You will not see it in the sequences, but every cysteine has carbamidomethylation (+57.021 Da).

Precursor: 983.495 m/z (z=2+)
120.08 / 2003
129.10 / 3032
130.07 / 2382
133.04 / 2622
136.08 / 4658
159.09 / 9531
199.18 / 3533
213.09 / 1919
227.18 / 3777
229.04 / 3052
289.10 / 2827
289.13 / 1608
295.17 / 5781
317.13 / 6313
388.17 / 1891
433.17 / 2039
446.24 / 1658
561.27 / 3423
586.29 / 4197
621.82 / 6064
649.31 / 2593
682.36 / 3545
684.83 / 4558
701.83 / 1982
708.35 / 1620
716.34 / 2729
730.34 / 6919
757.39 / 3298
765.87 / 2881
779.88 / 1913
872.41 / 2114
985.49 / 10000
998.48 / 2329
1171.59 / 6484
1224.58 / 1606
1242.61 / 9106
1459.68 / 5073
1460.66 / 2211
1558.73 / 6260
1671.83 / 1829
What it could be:
- DPYGKPVDIWACGVILY, probability 0.50
- DPYGKPVDLWACGVILY, probability 0.50
I/L variants: identical fragment masses.
Neutral mass: 1964.975 Da
Fragment matches (best match):
imm. C(cam)	133.04
imm. Y	136.08
imm. W	159.09
IL-CO internal	199.18
b2	213.09
IL internal	227.18
ACG internal	289.10
y2	295.17
CGV internal	317.13
ACGV internal	388.17
b4	433.17
PYGK internal	446.24
b5	561.27
b10++	586.29
b11++	621.82
PVDIWA internal	682.36
b12++	701.83
b13++	730.34
b7	757.39
b14++	779.88
b8	872.41
b9	985.49
b10	1171.59
b11-H2O	1224.58
b11	1242.61
b13	1459.68
b14	1558.73
b15	1671.83

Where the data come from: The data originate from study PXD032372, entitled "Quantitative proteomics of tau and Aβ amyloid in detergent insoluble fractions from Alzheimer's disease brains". This one is from Homo sapiens. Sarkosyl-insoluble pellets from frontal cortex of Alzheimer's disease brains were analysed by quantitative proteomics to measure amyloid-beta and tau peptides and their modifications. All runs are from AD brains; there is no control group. Recorded for this sample: material: frontal cortex; clinical group: Alzheimer's disease. Enzyme used for proteolysis: trypsin. Fragmentation by HCD; spectra measured on Orbitrap Eclipse.